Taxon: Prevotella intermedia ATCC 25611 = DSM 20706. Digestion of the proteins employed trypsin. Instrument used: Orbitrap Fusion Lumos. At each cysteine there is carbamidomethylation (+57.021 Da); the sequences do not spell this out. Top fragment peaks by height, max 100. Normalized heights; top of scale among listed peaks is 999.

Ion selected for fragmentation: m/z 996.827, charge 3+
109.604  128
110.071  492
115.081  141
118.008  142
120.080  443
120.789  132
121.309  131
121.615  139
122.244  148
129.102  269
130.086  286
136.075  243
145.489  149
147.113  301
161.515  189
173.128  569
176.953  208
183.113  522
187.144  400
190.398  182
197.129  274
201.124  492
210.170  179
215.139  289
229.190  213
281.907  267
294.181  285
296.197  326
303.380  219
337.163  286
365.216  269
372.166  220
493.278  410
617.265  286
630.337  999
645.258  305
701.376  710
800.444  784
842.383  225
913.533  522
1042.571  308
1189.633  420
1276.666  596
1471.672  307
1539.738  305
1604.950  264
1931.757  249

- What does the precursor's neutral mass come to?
  The calculation (m/z − 1.00728) × 3 returns 2987.459 Da.

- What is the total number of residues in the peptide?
  27 amino acid residues.

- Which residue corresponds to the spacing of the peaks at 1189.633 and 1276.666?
  Here the gap is 87.033, a match for serine (S) with its residue mass of 87.032.

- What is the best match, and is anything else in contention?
  VTLTDGSFHPVDSDQLSFELVAHQAFK, near certain

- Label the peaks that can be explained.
  y1 = 147.113, y2 = 294.181, y3 = 365.216, y3 2+ = 183.113, y4 = 493.278, y5 = 630.337, y6 = 701.376, y7 = 800.444, y8 = 913.533, y9 = 1042.571, y10 = 1189.633, y11 = 1276.666, b2 = 201.124, b14 = 1471.672, y1-H2O = 129.102, y1-NH3 = 130.086, b3-H2O = 296.197, a2 = 173.128, internal-TL-CO = 187.144, internal-PV = 197.129, internal-TL = 215.139, internal-AHQ = 337.163, internal-SFH = 372.166, H immonium = 110.071, F immonium = 120.080

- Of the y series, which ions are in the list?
  y1, y2, y3, y4, y5, y6, y7, y8, y9, y10 and y11.